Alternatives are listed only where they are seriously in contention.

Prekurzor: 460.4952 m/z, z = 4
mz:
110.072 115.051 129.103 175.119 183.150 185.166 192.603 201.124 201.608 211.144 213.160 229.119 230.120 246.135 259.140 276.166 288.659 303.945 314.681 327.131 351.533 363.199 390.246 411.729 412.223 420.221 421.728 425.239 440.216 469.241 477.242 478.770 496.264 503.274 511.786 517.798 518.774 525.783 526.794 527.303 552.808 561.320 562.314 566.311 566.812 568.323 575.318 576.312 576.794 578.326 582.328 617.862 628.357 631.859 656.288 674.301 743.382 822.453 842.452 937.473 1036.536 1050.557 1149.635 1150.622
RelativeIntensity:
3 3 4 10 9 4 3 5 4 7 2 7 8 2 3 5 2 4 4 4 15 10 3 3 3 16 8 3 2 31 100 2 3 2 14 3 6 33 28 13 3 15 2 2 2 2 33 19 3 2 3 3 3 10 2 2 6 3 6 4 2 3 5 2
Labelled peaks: 175.119 is y1+ +R, 390.246 is y3+ +SK, 527.303 is y4+ +H, 628.357 is y5+ +T, 314.681 is y5++, 743.382 is y6+ +D, 842.452 is y7+ +V, 421.728 is y7++, 526.794 is y9++ +PL, 351.533 is y9+++, 674.301 is b6+, 517.798 is y9-H2O++, 327.131 is b3-H2O+, 440.216 is b4-H2O+, 656.288 is b6-H2O+, 425.239 is int. PLVD, 110.072 is H immonium
First choice: ETNLESLPLVDTHSKR, 99%
Mods: none
Chemical formula: C78H131N23O28
Mass error: -0.9 ppm
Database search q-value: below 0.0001
Source protein: Vimentin (Vim, P20152)
Location: 425-440
Protein's organism: Mus musculus
Apparently also in the isolation window: LDKSQIHDIVLVGGSTR [z=4] - 229.119 is b2+, 276.166 is y2+, 363.199 is y3+, 420.221 is y4+, 477.242 is y5+, 576.312 is y6+, 822.453 is b7+, 937.473 is b8+, 1050.557 is b9+, 1149.635 is b10+

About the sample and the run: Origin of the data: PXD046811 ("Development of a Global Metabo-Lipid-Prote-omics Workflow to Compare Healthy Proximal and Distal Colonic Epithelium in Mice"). Origin (species): Mus musculus. Sample details: genotype: wild type; health: healthy. The peptides come from proteins digested with trypsin. Spectra were recorded on Q Exactive HF-X using HCD fragmentation.